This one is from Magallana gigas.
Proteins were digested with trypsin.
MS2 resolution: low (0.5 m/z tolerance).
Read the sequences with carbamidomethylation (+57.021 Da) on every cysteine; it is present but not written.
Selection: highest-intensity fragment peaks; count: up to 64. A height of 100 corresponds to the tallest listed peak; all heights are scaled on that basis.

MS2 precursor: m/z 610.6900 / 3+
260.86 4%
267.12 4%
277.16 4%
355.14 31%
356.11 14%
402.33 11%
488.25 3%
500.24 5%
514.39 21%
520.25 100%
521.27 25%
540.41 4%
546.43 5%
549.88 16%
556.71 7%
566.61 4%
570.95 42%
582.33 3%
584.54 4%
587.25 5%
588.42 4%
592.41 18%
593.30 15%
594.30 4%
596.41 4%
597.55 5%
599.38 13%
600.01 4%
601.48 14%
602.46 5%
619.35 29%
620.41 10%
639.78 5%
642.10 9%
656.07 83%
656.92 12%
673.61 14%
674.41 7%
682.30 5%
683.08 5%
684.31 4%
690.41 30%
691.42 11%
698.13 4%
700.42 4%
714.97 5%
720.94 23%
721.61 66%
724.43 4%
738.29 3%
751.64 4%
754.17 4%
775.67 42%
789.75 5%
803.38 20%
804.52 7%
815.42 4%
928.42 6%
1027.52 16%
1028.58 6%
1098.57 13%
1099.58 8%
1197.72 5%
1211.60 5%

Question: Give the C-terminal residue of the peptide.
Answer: R, that is, arginine.

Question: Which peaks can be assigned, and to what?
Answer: 520.25 (y4) | 619.35 (y5) | 690.41 (y6) | 803.38 (y7) | 402.33 (y7++) | 488.25 (b4) | 587.25 (b5) | 700.42 (b6) | 815.42 (b7) | 928.42 (b8) | 1027.52 (b9) | 514.39 (b9++) | 570.95 (b10++) | 1211.60 (b11) | 656.07 (b12++) | 682.30 (b6-H2O) | 521.27 (y4 iso1) | 620.41 (y5 iso1) | 691.42 (y6 iso1) | 804.52 (y7 iso1) | 1028.58 (b9 iso1)

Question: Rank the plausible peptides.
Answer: LMDKVIDLVLAVPFTR (secure)